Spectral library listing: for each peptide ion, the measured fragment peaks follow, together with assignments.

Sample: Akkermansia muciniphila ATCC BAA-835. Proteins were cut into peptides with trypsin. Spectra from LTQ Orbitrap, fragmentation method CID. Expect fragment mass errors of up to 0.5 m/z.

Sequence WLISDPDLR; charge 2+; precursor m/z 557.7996
- 156.99 12.5 (y1-H2O)
- 175.16 9.1 (y1)
- 196.11 10.1
- 197.73 18.2
- 226.42 9.9
- 237.21 19.1
- 238.80 17.1
- 255.17 14.6
- 258.25 7.9
- 260.01 8.3
- 271.84 40.3
- 288.35 20.9 (y2)
- 289.33 90.3
- 291.38 12.2
- 294.25 7.6
- 297.44 8.4
- 300.08 63.1 (b2)
- 311.05 8.4
- 311.81 7.1
- 327.57 8.7
- 337.63 15.6
- 342.84 13.2
- 366.24 11.1
- 375.19 8.8
- 382.40 22.6
- 383.22 17.5
- 395.44 9.1
- 396.17 10.0
- 411.76 40.3
- 422.39 9.5
- 440.29 14.2
- 443.76 7.1
- 460.33 10.7
- 476.14 10.0
- 491.90 16.5
- 496.96 11.9
- 500.47 20.3 (y4 or b4)
- 507.45 7.2
- 512.32 9.9
- 519.32 9.5
- 526.45 16.6
- 527.50 9.2
- 528.92 9.6
- 530.05 10.9
- 535.25 13.1
- 539.20 100.0
- 540.22 48.3
- 541.11 50.2
- 543.22 13.7
- 547.70 27.5
- 548.34 22.5
- 549.41 28.4
- 597.24 11.5 (b5-H2O or y5-H2O)
- 615.20 32.0 (y5)
- 655.94 11.4
- 665.80 10.6
- 702.35 63.9 (y6)
- 703.91 17.0
- 721.48 8.2
- 815.32 86.4 (y7)
- 815.93 13.3
- 816.56 16.8
- 866.45 9.2
- 1015.76 7.8
Match confidence: 0.99

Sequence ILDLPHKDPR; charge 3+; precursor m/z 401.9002
- 175.11 2.5 (y1)
- 198.89 8.9
- 226.96 15.6 (b2)
- 235.60 2.4
- 244.02 1.2
- 272.17 66.6 (y2)
- 273.17 4.1
- 274.25 1.1
- 287.04 1.1
- 317.09 39.8
- 317.76 9.5 (y5-H2O++)
- 325.30 1.4
- 333.25 2.7
- 342.36 1.0
- 345.13 1.7
- 356.27 1.2
- 374.64 16.2
- 375.29 3.7 (y6++)
- 389.82 3.6
- 391.97 2.5
- 392.78 3.1
- 395.94 7.4
- 427.17 1.6
- 431.27 11.6
- 432.18 1.0
- 438.29 1.4
- 439.15 1.2
- 447.99 1.1
- 458.21 1.1
- 466.94 100.0 (b8++)
- 468.07 4.6
- 468.90 1.5
- 470.27 1.7
- 478.13 2.1
- 480.77 5.6
- 481.84 1.5
- 486.63 1.2
- 489.42 38.6 (y8++)
- 529.23 1.0
- 538.10 1.8
- 545.84 14.8 (y9++)
- 546.51 3.9
- 553.27 21.7
- 554.37 3.5
- 571.09 4.9
- 574.37 1.4
- 577.40 19.3
- 591.43 3.6
- 593.67 9.4
- 594.30 4.7
- 601.10 1.0
- 644.54 2.8
- 655.16 1.3
- 688.44 3.1
- 689.80 2.2
- 705.70 2.8
- 706.47 32.2
- 716.13 1.3
- 819.22 6.8
- 820.29 2.0
Match confidence: 0.98